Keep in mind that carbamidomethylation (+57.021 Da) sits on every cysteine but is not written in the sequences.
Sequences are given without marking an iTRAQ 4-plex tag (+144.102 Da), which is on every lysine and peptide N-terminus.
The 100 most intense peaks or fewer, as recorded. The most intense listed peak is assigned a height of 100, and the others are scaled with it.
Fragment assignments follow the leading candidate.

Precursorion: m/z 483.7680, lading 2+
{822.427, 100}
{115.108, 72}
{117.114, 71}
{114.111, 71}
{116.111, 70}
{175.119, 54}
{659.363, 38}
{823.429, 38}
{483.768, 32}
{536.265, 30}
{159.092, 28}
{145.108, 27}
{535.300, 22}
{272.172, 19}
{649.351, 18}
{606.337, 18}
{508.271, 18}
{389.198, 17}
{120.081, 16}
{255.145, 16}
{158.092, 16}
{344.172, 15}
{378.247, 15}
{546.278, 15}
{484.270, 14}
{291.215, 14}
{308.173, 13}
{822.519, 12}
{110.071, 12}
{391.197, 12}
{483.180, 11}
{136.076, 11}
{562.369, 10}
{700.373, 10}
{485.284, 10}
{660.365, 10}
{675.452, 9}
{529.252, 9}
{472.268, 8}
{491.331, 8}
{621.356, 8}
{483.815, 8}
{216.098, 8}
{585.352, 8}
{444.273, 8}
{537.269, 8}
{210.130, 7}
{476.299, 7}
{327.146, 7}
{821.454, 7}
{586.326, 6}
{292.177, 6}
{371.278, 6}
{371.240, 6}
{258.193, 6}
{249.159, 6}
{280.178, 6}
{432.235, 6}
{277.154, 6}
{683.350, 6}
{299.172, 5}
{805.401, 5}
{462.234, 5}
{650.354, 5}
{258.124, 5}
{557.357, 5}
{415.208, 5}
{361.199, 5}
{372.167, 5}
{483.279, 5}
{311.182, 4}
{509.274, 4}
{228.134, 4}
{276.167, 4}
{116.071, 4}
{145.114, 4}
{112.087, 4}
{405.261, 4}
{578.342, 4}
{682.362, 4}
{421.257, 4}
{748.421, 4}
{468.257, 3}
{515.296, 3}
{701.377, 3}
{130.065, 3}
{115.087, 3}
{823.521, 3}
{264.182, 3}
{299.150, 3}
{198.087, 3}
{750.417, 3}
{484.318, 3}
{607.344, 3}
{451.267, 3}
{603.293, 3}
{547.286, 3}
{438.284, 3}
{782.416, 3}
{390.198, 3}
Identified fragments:
ion	m/z
y1 +R	175.12
y2 +W	361.20
y3 +A	432.24
y5 +GG	546.28
y6 +L	659.36
b1 +Y	308.17
b2 +L	421.26
b4 +GG	535.30
b5 +A	606.34
y1-NH3	158.09
y2-NH3	344.17
y3-NH3	415.21
y5-NH3	529.25
a1	280.18
a5	578.34
precursor^2	483.77
int(LGG)	228.13
int(LGGA)	299.17
int(GGAW)	372.17
immonium R-NH3	112.09
immonium Y	136.08
immonium W	159.09
intact tag	145.11
reporter ion	114.11
reporter ion	115.11
reporter ion	116.11
reporter ion	117.11
precursor^2 13C	484.27
y5 13C	547.29
b5 13C	607.34
y6 13C	660.37
Best match: YLGGAWR - 0.95
Modifications: only the fixed ones; Elemental formula: C43[13C]3H67N12[15N]O10; Monoisotopic mass: 965.5205 Da; Error: +1.0 ppm; Bond coverage: 5 of 6; Precursor neutral mass: 965.521 Da

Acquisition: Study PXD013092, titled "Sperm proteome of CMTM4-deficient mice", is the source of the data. The sample material stems from Mus musculus. Conditions of this sample: material: sperm; itraq mix: Cmtm4 knockout and wild type. The protein sample was treated with trypsin for digestion. The mass spectrometer used for acquisition was Q Exactive.